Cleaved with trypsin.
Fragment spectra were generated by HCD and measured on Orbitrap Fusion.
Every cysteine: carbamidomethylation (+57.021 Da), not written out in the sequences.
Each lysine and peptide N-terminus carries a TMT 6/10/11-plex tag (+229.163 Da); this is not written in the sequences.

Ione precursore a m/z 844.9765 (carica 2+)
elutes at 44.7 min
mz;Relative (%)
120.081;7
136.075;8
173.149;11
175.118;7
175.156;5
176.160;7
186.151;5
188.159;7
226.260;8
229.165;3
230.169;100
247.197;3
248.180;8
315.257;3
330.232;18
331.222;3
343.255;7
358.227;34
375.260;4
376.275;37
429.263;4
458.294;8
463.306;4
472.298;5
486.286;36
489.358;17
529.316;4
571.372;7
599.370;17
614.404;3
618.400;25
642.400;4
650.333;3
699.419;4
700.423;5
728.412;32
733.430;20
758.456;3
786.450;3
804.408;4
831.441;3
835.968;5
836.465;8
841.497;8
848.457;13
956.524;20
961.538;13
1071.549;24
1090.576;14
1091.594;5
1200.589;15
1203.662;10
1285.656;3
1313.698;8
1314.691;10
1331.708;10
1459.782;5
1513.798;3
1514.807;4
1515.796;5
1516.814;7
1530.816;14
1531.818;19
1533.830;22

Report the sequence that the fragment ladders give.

At charge 2+, a precursor m/z of 844.9765 gives a neutral mass of 1687.938 Da.

Series: y; read from: C-terminus; start: water plus a proton (19.018):
y1 376.275: +357.257 = K(+229.16)
y2 489.358: +113.083 = L/I
y3 618.400: +129.042 = E
y4 733.430: +115.030 = D
y5 848.457: +115.027 = D
y6 961.538: +113.081 = L/I
y7 1090.576: +129.038 = E
y8 1203.662: +113.086 = L/I
From the end of the y ladder to the whole peptide (MH+): 485.28 = tentatively Q + Q, after taking off the terminal +229.16

b-ion ladder, read starting at the N-terminus, from a single proton (1.007):
b1 358.227: +357.220 = Q with the terminal +229.16
b2 486.286: +128.059 = Q
b3 599.370: +113.084 = L/I
b4 728.412: +129.042 = E
b5 841.497: +113.085 = L/I
b6 956.524: +115.027 = D
b7 1071.549: +115.025 = D
b8 1200.589: +129.040 = E
How far from the last b ion to MH+ minus water? 470.35 = possibly K(+229.16) + L/I (order not shown)

Matched peptide: QQLELDDELK. Calculated mass: 1687.940 Da. The masses do not tell L from I, so that choice is not read from the ladders.

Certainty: high
Explained peaks: intact tag (230.169), a1+ (330.232), b1+ (358.227), y1+ (376.275), a2+ (458.294), b2+ (486.286), y2+ (489.358), a3+ (571.372), b3+ (599.370), y3+ (618.400), b4+ (728.412), y4+ (733.430), precursor-H2O++ (835.968), precursor-NH3++ (836.465), b5+ (841.497), y5+ (848.457), b6+ (956.524), y6+ (961.538), b7+ (1071.549), y7+ (1090.576), b8+ (1200.589), y8+ (1203.662), y9-NH3+ (1314.691)